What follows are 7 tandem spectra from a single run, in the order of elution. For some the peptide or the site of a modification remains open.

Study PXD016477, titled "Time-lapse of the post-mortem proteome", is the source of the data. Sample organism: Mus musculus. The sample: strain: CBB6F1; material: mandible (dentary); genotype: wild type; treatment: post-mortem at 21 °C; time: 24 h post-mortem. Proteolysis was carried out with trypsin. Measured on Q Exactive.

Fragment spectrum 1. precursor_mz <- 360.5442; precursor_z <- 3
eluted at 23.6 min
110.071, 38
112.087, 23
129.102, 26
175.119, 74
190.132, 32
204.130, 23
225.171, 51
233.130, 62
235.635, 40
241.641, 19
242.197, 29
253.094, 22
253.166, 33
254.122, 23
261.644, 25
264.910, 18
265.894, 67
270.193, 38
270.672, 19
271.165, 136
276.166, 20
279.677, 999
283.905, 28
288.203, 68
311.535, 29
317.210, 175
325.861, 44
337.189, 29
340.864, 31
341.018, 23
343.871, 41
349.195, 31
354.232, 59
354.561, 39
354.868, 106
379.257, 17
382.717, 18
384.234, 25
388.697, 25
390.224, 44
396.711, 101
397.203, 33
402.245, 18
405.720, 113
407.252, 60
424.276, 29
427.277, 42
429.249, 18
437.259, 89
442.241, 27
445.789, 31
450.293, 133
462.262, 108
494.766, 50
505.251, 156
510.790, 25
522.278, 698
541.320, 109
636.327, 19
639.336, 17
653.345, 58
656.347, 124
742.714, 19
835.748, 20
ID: RIHAENAIR
Conf.: leaning, 80%
Fragment annotation: {"175.119": "y1", "288.203": "y2", "337.189": "y6(2+)", "405.720": "y7(2+)", "462.262": "y8(2+)", "270.193": "b2", "407.252": "b3", "204.130": "b3(2+)", "396.711": "b7(2+)", "656.347": "y6-NH3", "397.203": "y7-NH3(2+)", "253.166": "b2-NH3", "390.224": "b3-NH3", "242.197": "a2", "379.257": "a3", "354.868": "parent-NH3(3+)", "110.071": "Imm-H", "112.087": "Imm-R-NH3"}

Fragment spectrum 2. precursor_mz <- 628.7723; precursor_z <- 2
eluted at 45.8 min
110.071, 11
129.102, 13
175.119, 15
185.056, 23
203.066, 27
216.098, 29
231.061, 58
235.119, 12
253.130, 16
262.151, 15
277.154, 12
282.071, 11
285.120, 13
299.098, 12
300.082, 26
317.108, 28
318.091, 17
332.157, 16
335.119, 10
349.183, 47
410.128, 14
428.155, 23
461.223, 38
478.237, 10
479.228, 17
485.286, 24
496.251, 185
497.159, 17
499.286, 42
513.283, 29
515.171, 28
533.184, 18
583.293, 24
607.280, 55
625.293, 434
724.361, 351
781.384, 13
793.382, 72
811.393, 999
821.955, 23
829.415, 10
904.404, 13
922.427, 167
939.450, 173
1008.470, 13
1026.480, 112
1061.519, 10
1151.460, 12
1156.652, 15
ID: DDSQSVEFSSR
Conf.: confident, 99%
Fragment annotation: {"175.119": "y1", "262.151": "y2", "349.183": "y3", "496.251": "y4", "625.293": "y5", "724.361": "y6", "811.393": "y7", "939.450": "y8", "1026.480": "y9", "231.061": "b2", "318.091": "b3", "533.184": "b5", "332.157": "y3-NH3", "478.237": "y4-H2O", "479.228": "y4-NH3", "607.280": "y5-H2O", "793.382": "y7-H2O", "922.427": "y8-NH3", "461.223": "y8-H2O(2+)", "1008.470": "y9-H2O", "300.082": "b3-H2O", "515.171": "b5-H2O", "203.066": "a2", "216.098": "internal-SQ"}

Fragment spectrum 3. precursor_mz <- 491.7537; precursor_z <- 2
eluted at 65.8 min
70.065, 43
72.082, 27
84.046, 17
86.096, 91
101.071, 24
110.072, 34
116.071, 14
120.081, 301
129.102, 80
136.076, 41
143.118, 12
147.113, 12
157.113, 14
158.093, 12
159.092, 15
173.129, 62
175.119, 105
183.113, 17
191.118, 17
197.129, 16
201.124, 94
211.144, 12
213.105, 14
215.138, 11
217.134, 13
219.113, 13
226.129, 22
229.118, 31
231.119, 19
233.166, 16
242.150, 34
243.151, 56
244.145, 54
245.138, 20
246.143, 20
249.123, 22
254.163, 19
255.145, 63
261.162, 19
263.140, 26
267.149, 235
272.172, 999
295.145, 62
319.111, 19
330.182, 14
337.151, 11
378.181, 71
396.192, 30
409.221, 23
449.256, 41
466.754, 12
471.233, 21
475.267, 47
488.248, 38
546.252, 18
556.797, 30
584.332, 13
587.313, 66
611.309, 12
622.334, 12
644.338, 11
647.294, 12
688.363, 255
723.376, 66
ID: FFTVTDPR
Conf.: confident, 98%
Fragment annotation: {"175.119": "y1", "272.172": "y2", "488.248": "y4", "587.313": "y5", "688.363": "y6", "295.145": "b2", "396.192": "b3", "158.093": "y1-NH3", "254.163": "y2-H2O", "255.145": "y2-NH3", "378.181": "b3-H2O", "267.149": "a2", "173.129": "internal-TV-CO", "183.113": "internal-TV-H2O", "201.124": "internal-TV", "249.123": "internal-FT", "70.065": "Imm-P", "72.082": "Imm-V", "120.081": "Imm-F"}

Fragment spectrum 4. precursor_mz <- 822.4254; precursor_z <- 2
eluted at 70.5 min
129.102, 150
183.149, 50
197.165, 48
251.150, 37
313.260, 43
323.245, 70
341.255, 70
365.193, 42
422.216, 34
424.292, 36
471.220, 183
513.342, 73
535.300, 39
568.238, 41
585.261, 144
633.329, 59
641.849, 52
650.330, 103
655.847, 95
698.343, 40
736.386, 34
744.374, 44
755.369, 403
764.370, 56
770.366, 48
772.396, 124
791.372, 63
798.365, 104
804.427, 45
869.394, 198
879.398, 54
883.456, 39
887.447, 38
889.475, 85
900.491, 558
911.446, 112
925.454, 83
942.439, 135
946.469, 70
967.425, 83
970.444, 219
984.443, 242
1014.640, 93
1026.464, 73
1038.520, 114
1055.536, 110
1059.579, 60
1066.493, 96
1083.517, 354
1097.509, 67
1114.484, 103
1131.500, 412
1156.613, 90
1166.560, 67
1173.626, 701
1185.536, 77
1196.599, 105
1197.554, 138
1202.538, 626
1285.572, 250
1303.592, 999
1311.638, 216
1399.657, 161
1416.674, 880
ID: KVITAFNDGLNHLDS
Conf.: confident, 99%
Fragment annotation: {"471.220": "y4", "585.261": "y5", "698.343": "y6", "755.369": "y7", "984.443": "y9", "1131.500": "y10", "1202.538": "y11", "1303.592": "y12", "1416.674": "y13", "341.255": "b3", "513.342": "b5", "889.475": "b8", "1059.579": "b10", "1173.626": "b11", "655.847": "b12(2+)", "568.238": "y5-NH3", "967.425": "y9-NH3", "1114.484": "y10-NH3", "1185.536": "y11-NH3", "1285.572": "y12-H2O", "1399.657": "y13-NH3", "323.245": "b3-H2O", "424.292": "b4-H2O", "1156.613": "b11-NH3", "313.260": "a3", "251.150": "internal-HL", "365.193": "internal-LNH", "422.216": "internal-GLNH"}

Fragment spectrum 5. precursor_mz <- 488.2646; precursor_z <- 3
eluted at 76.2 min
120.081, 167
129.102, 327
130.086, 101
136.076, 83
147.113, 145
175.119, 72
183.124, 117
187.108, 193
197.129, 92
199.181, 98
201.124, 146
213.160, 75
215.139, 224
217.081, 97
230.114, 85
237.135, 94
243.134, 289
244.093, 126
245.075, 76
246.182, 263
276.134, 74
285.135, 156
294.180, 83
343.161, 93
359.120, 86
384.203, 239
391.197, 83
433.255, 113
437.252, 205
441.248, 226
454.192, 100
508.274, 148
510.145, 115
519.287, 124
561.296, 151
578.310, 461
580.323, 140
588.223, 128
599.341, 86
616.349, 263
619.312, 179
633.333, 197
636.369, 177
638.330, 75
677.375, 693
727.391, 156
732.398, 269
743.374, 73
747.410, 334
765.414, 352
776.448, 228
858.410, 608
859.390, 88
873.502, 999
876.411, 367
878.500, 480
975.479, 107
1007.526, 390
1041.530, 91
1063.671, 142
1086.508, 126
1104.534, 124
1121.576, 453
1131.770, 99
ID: LEVNELEKFDVK
Conf.: confident, 99%
Fragment annotation: {"147.113": "y1", "246.182": "y2", "508.274": "y4", "636.369": "y5", "765.414": "y6", "878.500": "y7", "1007.526": "y8", "1121.576": "y9", "561.296": "y9(2+)", "243.134": "b2", "129.102": "y1-H2O", "130.086": "y1-NH3", "747.410": "y6-H2O", "215.139": "a2", "343.161": "internal-EVN", "391.197": "internal-KFD", "120.081": "Imm-F"}

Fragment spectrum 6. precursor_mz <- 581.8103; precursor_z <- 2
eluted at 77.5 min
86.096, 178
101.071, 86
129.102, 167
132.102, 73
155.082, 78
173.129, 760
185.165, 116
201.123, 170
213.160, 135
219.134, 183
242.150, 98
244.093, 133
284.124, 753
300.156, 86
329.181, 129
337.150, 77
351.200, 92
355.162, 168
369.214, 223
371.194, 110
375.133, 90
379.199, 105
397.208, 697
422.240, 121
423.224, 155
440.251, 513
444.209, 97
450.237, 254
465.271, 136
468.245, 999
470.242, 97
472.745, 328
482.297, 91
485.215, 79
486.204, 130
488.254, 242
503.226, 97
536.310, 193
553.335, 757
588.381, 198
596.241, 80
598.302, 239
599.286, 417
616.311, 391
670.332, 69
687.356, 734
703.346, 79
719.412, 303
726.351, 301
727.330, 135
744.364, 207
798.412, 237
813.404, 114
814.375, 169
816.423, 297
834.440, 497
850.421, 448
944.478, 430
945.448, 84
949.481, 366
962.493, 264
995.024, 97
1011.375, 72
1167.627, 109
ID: SLQDMKLQSL
Conf.: confident, 99%
Fragment annotation: {"132.102": "y1", "219.134": "y2", "719.412": "y6", "834.440": "y7", "962.493": "y8", "201.123": "b2", "329.181": "b3", "444.209": "b4", "703.346": "b6", "816.423": "b7", "944.478": "b8", "472.745": "b8(2+)", "351.200": "y6-H2O(2+)", "798.412": "b7-H2O", "173.129": "a2", "375.133": "internal-QDM", "488.254": "internal-DMKL", "503.226": "internal-QDMK", "86.096": "Imm-L/I", "101.071": "Imm-Q"}

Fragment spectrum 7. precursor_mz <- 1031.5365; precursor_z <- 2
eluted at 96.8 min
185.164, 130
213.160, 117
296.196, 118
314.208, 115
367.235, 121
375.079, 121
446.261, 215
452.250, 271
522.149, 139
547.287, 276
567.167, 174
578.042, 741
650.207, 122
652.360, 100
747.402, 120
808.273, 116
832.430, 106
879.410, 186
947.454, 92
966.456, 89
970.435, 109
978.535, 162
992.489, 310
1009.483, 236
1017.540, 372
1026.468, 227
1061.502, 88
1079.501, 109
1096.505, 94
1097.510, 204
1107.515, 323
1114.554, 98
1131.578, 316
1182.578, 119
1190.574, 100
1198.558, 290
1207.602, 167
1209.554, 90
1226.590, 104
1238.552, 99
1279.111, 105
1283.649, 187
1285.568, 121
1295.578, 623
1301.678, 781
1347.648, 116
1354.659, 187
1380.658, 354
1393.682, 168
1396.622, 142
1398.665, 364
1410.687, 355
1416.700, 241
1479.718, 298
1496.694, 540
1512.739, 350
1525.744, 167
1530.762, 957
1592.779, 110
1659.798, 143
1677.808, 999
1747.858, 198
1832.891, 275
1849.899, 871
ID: VITAFNDGLNHLDSLKGTF
Conf.: confident, 99%
Fragment annotation: {"452.250": "y4", "652.360": "y6", "1017.540": "y9", "1131.578": "y10", "1301.678": "y12", "1416.700": "y13", "1530.762": "y14", "1677.808": "y15", "1849.899": "y17", "213.160": "b2", "314.208": "b3", "1182.578": "b11", "1410.687": "b13", "1114.554": "y10-NH3", "1283.649": "y12-H2O", "1512.739": "y14-H2O", "1659.798": "y15-H2O", "1832.891": "y17-NH3", "296.196": "b3-H2O", "367.235": "b4-H2O", "1393.682": "b13-NH3", "1479.718": "b14-H2O", "1592.779": "b15-H2O", "185.164": "a2"}